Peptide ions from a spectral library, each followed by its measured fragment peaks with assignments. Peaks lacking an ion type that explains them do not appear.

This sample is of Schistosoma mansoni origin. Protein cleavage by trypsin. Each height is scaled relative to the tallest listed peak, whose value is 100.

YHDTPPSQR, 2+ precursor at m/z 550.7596
```text
110.071 35 "H immonium"
136.075 6 "Y immonium"
175.119 13 "y1"
253.093 21 "internal HD"
273.135 21 "a2"
301.129 73 "b2"
354.140 6 "internal HDT"
356.155 1 "b6^2"
390.210 1 "y3"
398.145 4 "b3-H2O"
416.156 18 "b3"
469.227 6 "y8^2"
487.261 8 "y4"
517.204 6 "b4"
566.303 3 "y5-H2O"
567.290 14 "y5-NH3"
584.315 83 "y5"
667.352 4 "y6-H2O"
685.363 92 "y6"
782.380 15 "y7-H2O"
800.390 100 "y7"
```
Match confidence: very strong, 99%

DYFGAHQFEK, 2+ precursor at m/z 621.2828
```text
88.040 3 "a1"
102.055 4 "E immonium"
110.071 13 "H immonium"
120.081 46 "F immonium"
129.066 3 "internal GA"
129.102 17 "y1-H2O"
130.086 9 "y1-NH3"
136.076 20 "Y immonium"
147.113 15 "y1"
205.097 4 "internal FG"
209.103 2 "internal AH"
251.103 100 "a2"
258.145 5 "y2-H2O"
266.124 13 "internal HQ"
276.134 2 "internal QF"
276.157 3 "y2"
279.098 19 "b2"
337.161 3 "internal AHQ"
394.183 13 "internal GAHQ"
405.176 2 "internal QFE"
413.193 8 "internal HQF"
423.225 7 "y3"
483.186 2 "b4"
533.273 6 "y4-H2O"
534.256 6 "y4-NH3"
551.282 10 "y4"
688.339 21 "y5"
759.377 11 "y6"
816.400 44 "y7"
819.340 4 "b7"
945.456 5 "y8-H2O"
963.468 33 "y8"
966.408 2 "b8"
```
Match confidence: very strong, 99%

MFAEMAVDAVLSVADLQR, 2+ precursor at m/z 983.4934
```text
251.122 21 "a2"
279.116 13 "b2"
332.126 19 "internal AEM"
350.153 16 "b3"
416.262 21 "y3"
788.421 19 "y7"
901.510 64 "y8"
1071.617 54 "y10"
1186.640 100 "y11"
1285.711 62 "y12"
1356.747 94 "y13"
```
Match confidence: very strong, 99%

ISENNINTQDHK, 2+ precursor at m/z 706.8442
```text
102.056 6 "E immonium"
110.072 24 "H immonium"
129.103 9 "y1-H2O"
130.087 4 "y1-NH3"
147.113 11 "y1"
173.129 13 "a2"
183.113 8 "b2-H2O"
189.087 6 "internal SE-CO"
199.072 4 "internal SE-H2O"
201.124 8 "b2"
217.082 15 "internal SE"
229.093 6 "internal NN"
253.093 7 "internal DH"
266.162 21 "y2-H2O"
284.173 32 "y2"
331.126 7 "internal SEN"
541.228 14 "b5-NH3"
558.252 10 "b5"
628.308 32 "y5"
724.340 14 "y6-H2O"
725.323 38 "y6-NH3"
742.350 100 "y6"
855.432 32 "y7"
952.458 12 "y8-NH3"
969.478 40 "y8"
1083.517 12 "y9"
1299.585 10 "y11"
```
Match confidence: very strong, 99%